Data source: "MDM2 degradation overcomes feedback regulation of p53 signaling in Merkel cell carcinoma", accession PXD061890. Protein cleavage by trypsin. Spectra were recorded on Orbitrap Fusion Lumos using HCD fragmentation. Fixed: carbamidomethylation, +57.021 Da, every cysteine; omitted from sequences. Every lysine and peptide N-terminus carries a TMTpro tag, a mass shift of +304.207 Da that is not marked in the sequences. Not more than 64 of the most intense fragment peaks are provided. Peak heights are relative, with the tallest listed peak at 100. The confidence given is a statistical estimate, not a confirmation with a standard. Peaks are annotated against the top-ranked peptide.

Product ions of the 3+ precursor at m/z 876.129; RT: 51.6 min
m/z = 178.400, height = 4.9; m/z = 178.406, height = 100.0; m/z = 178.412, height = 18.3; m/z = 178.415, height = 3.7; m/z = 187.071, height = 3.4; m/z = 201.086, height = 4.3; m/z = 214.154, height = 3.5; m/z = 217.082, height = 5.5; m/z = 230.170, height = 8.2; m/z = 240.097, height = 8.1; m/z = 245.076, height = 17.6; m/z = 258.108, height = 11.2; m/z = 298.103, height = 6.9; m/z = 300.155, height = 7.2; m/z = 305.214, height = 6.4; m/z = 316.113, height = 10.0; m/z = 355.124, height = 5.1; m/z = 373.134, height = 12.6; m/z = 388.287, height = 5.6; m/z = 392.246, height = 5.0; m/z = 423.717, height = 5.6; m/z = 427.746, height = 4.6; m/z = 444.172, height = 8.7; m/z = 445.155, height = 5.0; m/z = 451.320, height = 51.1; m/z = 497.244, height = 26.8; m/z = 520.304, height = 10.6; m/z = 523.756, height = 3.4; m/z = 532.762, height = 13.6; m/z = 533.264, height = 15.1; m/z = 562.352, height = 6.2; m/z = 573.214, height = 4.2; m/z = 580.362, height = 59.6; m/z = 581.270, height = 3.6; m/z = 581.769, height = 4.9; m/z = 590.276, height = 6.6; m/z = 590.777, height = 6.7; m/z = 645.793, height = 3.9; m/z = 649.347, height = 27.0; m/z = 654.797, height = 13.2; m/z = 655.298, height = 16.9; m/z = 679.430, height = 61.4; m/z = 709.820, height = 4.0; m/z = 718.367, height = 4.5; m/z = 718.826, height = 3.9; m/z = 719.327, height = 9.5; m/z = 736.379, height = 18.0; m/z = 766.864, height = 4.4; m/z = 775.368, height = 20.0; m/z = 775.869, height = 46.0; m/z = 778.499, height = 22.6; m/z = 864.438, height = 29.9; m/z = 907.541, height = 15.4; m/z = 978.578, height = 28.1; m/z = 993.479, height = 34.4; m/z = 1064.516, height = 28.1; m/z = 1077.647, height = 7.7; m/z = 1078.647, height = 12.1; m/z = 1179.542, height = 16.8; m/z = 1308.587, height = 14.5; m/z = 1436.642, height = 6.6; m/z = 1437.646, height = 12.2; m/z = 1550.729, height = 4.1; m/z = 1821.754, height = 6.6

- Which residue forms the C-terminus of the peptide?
  That is lysine (K).

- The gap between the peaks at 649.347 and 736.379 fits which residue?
  Gap 87.032: serine (S), residue mass 87.032.

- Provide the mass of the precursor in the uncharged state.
  2625.365 Da [(m/z − 1.00728) × 3].

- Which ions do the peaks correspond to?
  187.071 = int. AD, 201.086 = int. EA, 217.082 = int. ES, 240.097 = int. QE-H2O, 245.076 = int. DE, 258.108 = int. QE, 298.103 = int. EAD-H2O, 300.155 = int. VAE, 305.214 = whole tag, 316.113 = int. EAD, 355.124 = int. DEQ-H2O, 373.134 = int. DEQ, 392.246 = b1, 444.172 = int. QEAD, 445.155 = int. EADE, 451.320 = y1, 520.304 = b2, 562.352 = y2-H2O, 580.362 = y2, 649.347 = b3, 679.430 = y3, 718.367 = b4-H2O, 736.379 = b4, 778.499 = y4, 864.438 = b5, 907.541 = y5, 978.578 = y6, 993.479 = b6, 1064.516 = b7, 1077.647 = y7, 1179.542 = b8, 1308.587 = b9, 1436.642 = b10

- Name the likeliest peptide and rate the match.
  SQESQEADEQLVAEVVEK (confidence 99%)

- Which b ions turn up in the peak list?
  b1, b2, b3, b4, b5, b6, b7, b8, b9 and b10.

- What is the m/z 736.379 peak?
  Ion b4 is the peak at m/z 736.379: the first 4 residues (SQES), charge 1+.

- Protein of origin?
  Transforming acidic coiled-coil-containing protein 1 (TACC1, O75410), residues 91 to 108.

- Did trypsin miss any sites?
  Missed cleavages: none.